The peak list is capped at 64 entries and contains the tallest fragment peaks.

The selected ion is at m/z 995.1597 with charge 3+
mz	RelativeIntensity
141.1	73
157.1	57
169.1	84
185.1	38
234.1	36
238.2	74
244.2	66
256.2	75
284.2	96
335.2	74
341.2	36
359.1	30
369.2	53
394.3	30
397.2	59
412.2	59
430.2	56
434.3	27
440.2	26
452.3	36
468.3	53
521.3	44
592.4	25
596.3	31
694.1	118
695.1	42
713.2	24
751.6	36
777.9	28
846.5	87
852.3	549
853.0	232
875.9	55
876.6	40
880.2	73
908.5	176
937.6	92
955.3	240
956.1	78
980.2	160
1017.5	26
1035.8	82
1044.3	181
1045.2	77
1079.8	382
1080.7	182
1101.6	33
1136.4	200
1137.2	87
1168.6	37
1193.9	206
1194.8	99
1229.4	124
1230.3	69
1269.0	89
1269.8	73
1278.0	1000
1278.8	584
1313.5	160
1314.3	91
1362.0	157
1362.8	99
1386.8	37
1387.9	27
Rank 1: SSSPAPADIAQTVQEDLRTFSW[+3.9949]ASVTSK - 0.80; else another sequence or form - 0.20
Precursor neutral mass: 2982.457 Da
Peak labels: {"b2-H2O+": 157.1, "b3-H2O+": 244.2, "y3+": 335.2, "b4-H2O+": 341.2, "b4+": 359.1, "b5-H2O+": 412.2, "b5+": 430.2, "y4+": 434.3, "y5+": 521.3, "y6+": 592.4, "y12++": 694.1, "b8+": 713.2, "y13++": 751.6, "y23+++": 852.3, "y24+++": 875.9, "y15++": 880.2, "y25+++": 908.5, "y26+++": 937.6, "y17++": 980.2, "y18++": 1044.3, "y19++": 1079.8, "b21++": 1101.6, "y20++": 1136.4, "y21++": 1193.9, "y22++": 1229.4, "y23-H2O++ or y23-NH3++": 1269.0, "y23++": 1278.0, "y24++": 1313.5, "y25++": 1362.0, "y12+": 1386.8, "y12+ isotope": 1387.9}

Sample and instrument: The sample comes from Homo sapiens. The study asks which proteins associate with the CTP synthetase CTPS1. GFP-tagged CTPS1 or GFP alone was stably expressed in CTPS1-knockout HEK293T cells and pulled down with anti-GFP beads for interactor identification by LC-MS/MS, with four independent samples per bait. The digest was prepared with trypsin. Note that the data were acquired on Orbitrap Fusion with HCD fragmentation. Fragments were measured at unit resolution, so match them within 0.5 m/z.